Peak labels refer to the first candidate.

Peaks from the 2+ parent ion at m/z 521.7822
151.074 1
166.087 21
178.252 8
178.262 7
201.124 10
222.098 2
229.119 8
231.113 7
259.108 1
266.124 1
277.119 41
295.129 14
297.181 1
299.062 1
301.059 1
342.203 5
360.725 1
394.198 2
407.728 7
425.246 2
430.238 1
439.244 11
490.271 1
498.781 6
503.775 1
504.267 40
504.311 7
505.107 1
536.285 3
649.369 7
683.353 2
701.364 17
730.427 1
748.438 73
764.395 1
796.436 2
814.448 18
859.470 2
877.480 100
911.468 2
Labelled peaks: [(166.087, "y1"), (201.124, "a2"), (229.119, "b2"), (277.119, "y2-18"), (295.129, "y2"), (342.203, "b3"), (394.198, "y3"), (407.728, "y7^2+"), (430.238, "b8-18^2+"), (439.244, "b8^2+"), (536.285, "b5"), (649.369, "b6"), (683.353, "y6-18"), (701.364, "y6"), (730.427, "b7-18"), (748.438, "b7"), (796.436, "y7-18"), (814.448, "y7"), (859.470, "b8-18"), (877.480, "b8")]
Leading candidate: DLIGHIVEF (99%)
Modified residues: none
Calculated mass: 1041.5495 Da
Precursor mass error: +0.3 ppm
Share of listed intensity explained: 79%
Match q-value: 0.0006
Protein's organism: Homo sapiens
Residues the ladder does not order: D1-L2, G4-H5

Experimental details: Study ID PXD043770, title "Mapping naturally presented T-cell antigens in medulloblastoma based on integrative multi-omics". In terms of species, the sample is from Homo sapiens. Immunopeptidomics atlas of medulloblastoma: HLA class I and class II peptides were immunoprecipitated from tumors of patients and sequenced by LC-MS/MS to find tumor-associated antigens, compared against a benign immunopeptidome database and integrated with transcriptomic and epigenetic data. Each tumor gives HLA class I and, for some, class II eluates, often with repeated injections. Tissue lysed in CHAPS buffer; HLA-I (W6/32) and HLA-II (Tü39/L243) immunoaffinity purification, TFA elution, ultrafiltration; some ZipTip C18 desalted, others direct injection; label-free DDA on Orbitrap Fusion Lumos. Sample details: material: brain tumor tissue; clinical group: medulloblastoma; extract: HLA class I immunoprecipitation (W6/32). Protease treatment was omitted before the peptides were measured. Instrument = Orbitrap Fusion Lumos; fragmentation = CID.